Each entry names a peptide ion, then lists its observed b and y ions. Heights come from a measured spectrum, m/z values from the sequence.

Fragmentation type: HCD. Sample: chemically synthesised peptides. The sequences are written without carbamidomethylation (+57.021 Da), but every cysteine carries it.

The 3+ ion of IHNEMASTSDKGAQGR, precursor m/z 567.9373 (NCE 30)
(175.119,4) y1
(232.140,9) y2
(251.150,410) b2
(308.680,76) y6²⁺
(360.199,21) y3
(365.193,41) b3
(366.193,21) y7²⁺
(409.709,38) y8²⁺
(431.236,28) y4
(460.233,34) y9²⁺
(488.258,270) y5
(494.236,36) b4
(503.749,46) y10²⁺
(539.268,82) y11²⁺
(604.788,143) y12²⁺
(616.353,93) y6
(625.276,32) b5
(669.309,165) y13²⁺
(696.313,42) b6
(726.331,1000) y14²⁺
(731.379,59) y7
(783.345,18) b7
(794.860,79) y15²⁺
(818.411,74) y8
(884.393,7) b8
(919.459,46) y9
(1006.491,83) y10
(1077.528,75) y11
(1086.452,30) b10
(1208.569,30) y12

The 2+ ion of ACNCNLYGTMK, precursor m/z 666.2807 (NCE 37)
(147.113,742) y1
(232.075,677) b2
(278.153,536) y2
(346.118,126) b3
(379.201,280) y3
(436.222,1000) y4
(599.286,919) y5
(712.370,304) y6
(826.413,256) y7
(986.443,230) y8
(1100.486,389) y9

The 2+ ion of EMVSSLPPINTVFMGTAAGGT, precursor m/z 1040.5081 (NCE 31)
(120.066,48) y1
(177.087,113) y2
(261.090,564) b2
(305.146,152) y4
(360.159,269) b3
(376.183,110) y5
(447.191,137) b4
(534.223,229) b5
(647.307,232) b6
(812.361,131) y9
(1433.709,1000) y15

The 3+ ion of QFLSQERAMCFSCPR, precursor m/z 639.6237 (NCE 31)
(175.119,34) y1
(272.172,63) y2
(276.134,79) b2
(519.234,103) y4
(592.760,85) y9²⁺
(657.281,185) y10²⁺
(666.303,127) y5
(721.310,268) y11²⁺
(764.826,1000) y12²⁺
(821.368,817) y13²⁺
(826.333,106) y6
(894.903,137) y14²⁺
(957.374,26) y7

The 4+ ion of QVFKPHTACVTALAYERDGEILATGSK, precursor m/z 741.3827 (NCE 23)
(147.113,61) y1
(228.134,322) b2
(234.145,31) y2
(291.166,47) y3
(375.203,55) b3
(392.214,64) y4
(419.732,45) b7²⁺
(455.251,131) b8²⁺
(535.266,165) b9²⁺
(541.618,58) y15³⁺
(573.809,43) y11²⁺
(584.800,168) b10²⁺
(635.324,98) b11²⁺
(638.331,57) y12²⁺
(670.843,106) b12²⁺
(685.346,176) y19³⁺
(719.862,373) y13²⁺
(727.385,238) b13²⁺
(755.381,647) y14²⁺
(762.903,54) b14²⁺
(811.923,543) y15²⁺
(820.744,463) y23³⁺
(847.441,490) y16²⁺
(875.483,70) y9
(897.965,901) y17²⁺
(912.466,1000) y25³⁺
(945.488,93) y26³⁺
(947.499,323) y18²⁺
(1027.515,460) y19²⁺
(1063.033,162) y20²⁺
(1113.557,122) y21²⁺
(1230.613,78) y23²⁺

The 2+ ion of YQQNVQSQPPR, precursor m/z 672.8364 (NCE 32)
(175.119,112) y1
(272.172,80) y2
(292.129,468) b2
(369.224,1000) y3
(420.188,122) b3
(497.283,117) y4
(527.275,10) y9²⁺
(534.231,87) b4
(584.315,386) y5
(633.299,116) b5
(712.374,678) y6
(811.442,316) y7
(925.485,566) y8
(976.448,9) b8
(1053.544,783) y9
(1181.602,12) y10

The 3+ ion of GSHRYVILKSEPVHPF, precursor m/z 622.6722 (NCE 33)
(166.086,145) y1
(263.139,1000) y2
(282.120,17) b3
(301.146,42) b5²⁺
(350.680,207) b6²⁺
(400.198,104) y3
(407.222,161) b7²⁺
(438.221,38) b4
(463.764,57) b8²⁺
(470.748,43) y8²⁺
(527.290,14) y9²⁺
(527.811,25) b9²⁺
(571.327,84) b10²⁺
(596.319,139) y5
(601.284,45) b5
(635.849,91) b11²⁺
(684.375,35) b12²⁺
(700.353,224) b6
(733.909,94) b13²⁺
(802.439,433) b14²⁺
(812.394,180) y7
(813.437,366) b7
(926.521,274) b8
(940.489,99) y8
(1053.573,56) y9
(1054.616,58) b9
(1166.657,11) y10
(1270.690,35) b11
(1466.811,11) b13

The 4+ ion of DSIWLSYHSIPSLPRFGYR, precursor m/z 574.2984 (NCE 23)
(175.119,12) y1
(203.066,60) b2
(316.150,41) b3
(338.182,8) y2
(364.870,7) y9³⁺
(477.261,18) y12³⁺
(502.230,30) b4
(546.801,177) y9²⁺
(560.627,186) y14³⁺
(598.321,318) y15³⁺
(601.796,11) b10²⁺
(646.859,54) y11²⁺
(660.348,1000) y16³⁺
(698.042,261) y17³⁺
(698.373,303) y5
(715.389,49) y12²⁺
(840.436,33) y14²⁺